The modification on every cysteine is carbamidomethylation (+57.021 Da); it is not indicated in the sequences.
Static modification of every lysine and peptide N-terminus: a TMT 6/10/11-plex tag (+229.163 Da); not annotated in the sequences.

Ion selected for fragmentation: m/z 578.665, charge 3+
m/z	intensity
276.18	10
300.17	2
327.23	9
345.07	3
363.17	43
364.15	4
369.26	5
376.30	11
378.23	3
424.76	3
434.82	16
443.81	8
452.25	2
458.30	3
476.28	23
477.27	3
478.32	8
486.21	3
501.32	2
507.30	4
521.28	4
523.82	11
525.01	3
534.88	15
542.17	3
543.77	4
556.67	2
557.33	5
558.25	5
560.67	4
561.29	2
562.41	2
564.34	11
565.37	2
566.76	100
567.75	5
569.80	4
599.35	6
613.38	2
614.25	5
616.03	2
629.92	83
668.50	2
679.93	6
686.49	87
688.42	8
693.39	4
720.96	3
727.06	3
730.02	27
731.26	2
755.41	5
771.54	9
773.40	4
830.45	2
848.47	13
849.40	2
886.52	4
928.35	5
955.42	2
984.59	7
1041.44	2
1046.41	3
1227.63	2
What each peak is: y2 = 276.18; y3 = 363.17; y4 = 476.28; y6 = 688.42; y7 = 848.47; y7 2+ = 424.76; b4 = 486.21; b5 = 599.35; b7 = 773.40; b8 = 886.52; b8 2+ = 443.81; b9 2+ = 523.82; b11 2+ = 629.92; b13 2+ = 730.02; y5-H2O = 557.33; b7-H2O = 755.41; b7-H2O 2+ = 378.23; b8-H2O 2+ = 434.82; b14-H2O 2+ = 771.54; b12 2+ or b6 = 686.49; y3 M+1 = 364.15; y4 M+1 = 477.27; y7 M+1 = 849.40
Plausible peptides:
1) AGAGLSSLCLVLSTR (99%)
Theoretical neutral mass: 1732.9708 Da
Explained intensity: 59%
Bonds covered: 8 of 14
Protein match: Putative hydrolase DDAH2 (DDAH2, O95865)
Residues: 268-282
Protein's organism: Homo sapiens
Precursor neutral mass: 1732.973 Da
Order not shown by the fragments: A1-G4, L10-V11, T14-R15

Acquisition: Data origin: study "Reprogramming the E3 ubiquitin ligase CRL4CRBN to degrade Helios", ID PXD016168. The sample was prepared from Homo sapiens. Sample conditions: run type: fraction series; strain: Jurkat; material: cells; health: T-cell acute lymphoblastic leukemia cell line; time: 4 hours; tmt channels: vehicle (DMSO) x3, ALV1 1 µM, ALV2 1 µM; fraction: 4. Protease: trypsin. The spectra come from Orbitrap Fusion Lumos, and fragmentation was by CID. Low-resolution MS/MS; allow 0.5 m/z on fragment masses.